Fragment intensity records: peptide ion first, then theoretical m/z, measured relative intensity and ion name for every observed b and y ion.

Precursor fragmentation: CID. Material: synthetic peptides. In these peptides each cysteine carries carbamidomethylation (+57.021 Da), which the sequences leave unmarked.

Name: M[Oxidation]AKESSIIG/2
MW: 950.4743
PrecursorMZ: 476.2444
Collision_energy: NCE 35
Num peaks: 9
189.12 16 y2
302.21 1 y3
382.19 14 b7++
389.24 2 y4
402.73 1 y8++
438.73 100 b8++
563.25 1 b5
650.28 3 b6
763.37 83 b7

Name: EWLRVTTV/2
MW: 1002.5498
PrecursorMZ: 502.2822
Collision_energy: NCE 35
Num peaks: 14
219.13 94 y2
288.18 60 y5++
320.18 9 y3
342.70 83 b5++
393.22 6 b6++
419.25 31 y4
429.21 31 b3
443.74 100 b7++
575.35 11 y5
585.31 20 b4
684.38 3 b5
688.44 6 y6
785.43 57 b6
886.48 40 b7

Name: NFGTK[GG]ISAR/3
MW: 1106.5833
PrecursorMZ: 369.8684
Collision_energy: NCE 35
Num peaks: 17
167.10 3 y3++
175.12 3 y1
223.64 4 y4++
246.16 7 y2
262.12 22 b2
319.14 2 b3
331.67 17 b5++
333.19 49 y3
344.71 9 y5++
388.21 9 b6++
395.23 4 y6++
420.19 4 b4
423.74 100 y7++
431.72 3 b7++
446.27 23 y4
497.28 17 y8++
662.33 2 b5

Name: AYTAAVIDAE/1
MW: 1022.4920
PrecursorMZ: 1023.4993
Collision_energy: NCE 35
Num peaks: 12
334.12 2 y3
336.16 1 b3
478.23 12 b5
546.28 10 y5
577.30 61 b6
617.31 5 y6
688.35 7 y7
690.38 60 b7
789.40 6 y8
805.41 40 b8
876.45 100 b9
952.46 5 y9

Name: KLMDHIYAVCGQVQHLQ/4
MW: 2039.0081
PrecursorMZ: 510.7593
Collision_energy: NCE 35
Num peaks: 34
147.08 2 y1
260.16 4 y2
263.14 3 y4++
312.68 8 y5++
369.70 1 b6++
376.71 3 y6++
397.22 23 y3
405.22 6 y7++
411.20 14 b10+++
430.21 9 b11+++
451.23 3 b7++
472.90 39 b12+++
485.23 5 y8++
486.75 12 b8++
488.25 5 b4
525.28 38 y4
534.77 1 y9++
536.29 29 b9++
548.61 3 b14+++
594.29 20 b15+++
600.28 4 y15+++
616.30 51 b10++
624.35 40 y5
625.31 15 b5
631.99 43 b16+++
637.98 5 y16+++
644.81 17 b11++
651.82 2 y11++
708.84 100 b12++
752.40 3 y6
758.38 7 b13++
776.89 2 y13++
809.43 4 y7
890.93 1 b15++

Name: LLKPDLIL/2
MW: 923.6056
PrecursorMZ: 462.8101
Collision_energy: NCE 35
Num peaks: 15
132.10 6 y1
227.18 15 b2
245.19 11 y2
340.72 4 b6++
349.73 20 y6++
355.27 7 b3
358.27 2 y3
397.26 100 b7++
406.27 12 y7++
567.35 3 b5
570.35 12 y5
680.43 36 b6
698.44 39 y6
793.52 87 b7
811.53 5 y7

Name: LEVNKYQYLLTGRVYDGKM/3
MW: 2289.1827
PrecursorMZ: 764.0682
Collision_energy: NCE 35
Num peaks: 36
243.13 4 b2
335.17 9 y3
342.20 2 b3
450.20 2 y4
456.25 1 b4
513.76 1 y9++
519.77 2 b8++
570.30 2 y10++
576.31 2 b9++
584.34 3 b5
613.27 4 y5
626.84 1 y11++
683.37 28 b11++
708.37 11 y12++
712.33 2 y6
747.40 2 b6
772.40 2 y13++
789.94 2 b13++
839.47 4 b14++
853.93 10 y14++
868.43 1 y7
875.46 7 b7
917.98 9 y15++
921.00 6 b15++
925.46 7 y8
975.00 19 y16++
978.51 100 b16++
1007.03 22 b17++
1024.54 20 y17++
1026.50 7 y9
1038.53 5 b8
1071.07 33 b18++
1089.06 1 y18++
1139.59 4 y10
1151.61 4 b9
1264.69 3 b10